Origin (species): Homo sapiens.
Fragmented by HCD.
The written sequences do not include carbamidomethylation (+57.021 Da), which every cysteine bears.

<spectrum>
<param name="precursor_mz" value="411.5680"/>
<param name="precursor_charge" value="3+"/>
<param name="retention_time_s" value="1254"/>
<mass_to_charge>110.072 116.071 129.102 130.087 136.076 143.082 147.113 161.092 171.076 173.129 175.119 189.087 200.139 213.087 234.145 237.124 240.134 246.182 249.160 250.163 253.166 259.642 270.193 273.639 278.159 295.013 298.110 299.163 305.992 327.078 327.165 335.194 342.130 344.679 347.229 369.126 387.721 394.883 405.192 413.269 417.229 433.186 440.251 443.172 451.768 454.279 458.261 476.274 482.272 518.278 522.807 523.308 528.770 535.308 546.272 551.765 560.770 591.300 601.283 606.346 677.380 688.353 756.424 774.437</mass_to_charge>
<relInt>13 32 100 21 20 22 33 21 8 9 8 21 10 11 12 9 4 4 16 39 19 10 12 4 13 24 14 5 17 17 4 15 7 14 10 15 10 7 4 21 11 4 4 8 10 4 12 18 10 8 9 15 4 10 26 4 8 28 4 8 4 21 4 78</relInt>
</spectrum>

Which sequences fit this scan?
STAAKPAASITSK - 0.99

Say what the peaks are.
y1-H2O = 129.102 | y1-NH3 = 130.087 | y1 = 147.113 | a2 = 161.092 | b2-H2O = 171.076 | b2 = 189.087 | y2 = 234.145 | int(PAA) = 240.134 | y5-NH3²⁺ = 259.642 | int(PAAS) = 327.165 | y3 = 335.194 | y8²⁺ = 387.721 | int(PAASI) = 440.251 | y9²⁺ = 451.768 | y5-NH3 = 518.278 | y11²⁺ = 522.807 | y5 = 535.308 | y6 = 606.346 | y7 = 677.380 | y8-H2O = 756.424 | y8 = 774.437

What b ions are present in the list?
b2.

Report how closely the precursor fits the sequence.
Referenced to the computed m/z of 411.5663, the error is +4.0 ppm.

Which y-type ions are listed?
y1, y2, y3, y5, y6, y7, y8, y9 and y11.

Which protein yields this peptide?
BUB3-interacting and GLEBS motif-containing protein ZNF207 (ZNF207, O43670), residues 338 to 350.